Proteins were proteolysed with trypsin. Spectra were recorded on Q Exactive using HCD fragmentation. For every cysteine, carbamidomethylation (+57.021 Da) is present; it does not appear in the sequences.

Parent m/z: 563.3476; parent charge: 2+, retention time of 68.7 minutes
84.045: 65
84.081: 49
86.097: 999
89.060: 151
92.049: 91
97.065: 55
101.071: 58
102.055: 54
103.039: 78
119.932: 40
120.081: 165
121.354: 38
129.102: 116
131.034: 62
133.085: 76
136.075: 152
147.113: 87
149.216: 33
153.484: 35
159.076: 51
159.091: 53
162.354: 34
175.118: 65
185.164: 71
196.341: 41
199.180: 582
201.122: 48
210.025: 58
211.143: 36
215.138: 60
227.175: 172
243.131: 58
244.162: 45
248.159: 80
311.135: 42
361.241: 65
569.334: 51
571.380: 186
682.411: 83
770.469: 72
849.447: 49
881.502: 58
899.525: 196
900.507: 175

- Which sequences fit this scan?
  LLEAQPLLTK [99%]

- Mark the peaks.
  84.045 is imm(E-H2O), 84.081 is imm(K-NH3), 86.097 is imm(L/I), 101.071 is imm(Q), 102.055 is imm(E), 129.102 is y1-H2O, 147.113 is y1, 199.180 is a2, 211.143 is int(PL), 215.138 is int(LT), 227.175 is b2, 243.131 is int(LE), 248.159 is y2, 361.241 is y3, 571.380 is y5, 682.411 is y6-NH3, 770.469 is y7, 881.502 is y8-H2O, 899.525 is y8

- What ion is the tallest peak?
  m/z 86.097 represents imm(L/I), namely the immonium ion of leucine or isoleucine.

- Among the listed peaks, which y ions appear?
  y1, y2, y3, y5, y7 and y8.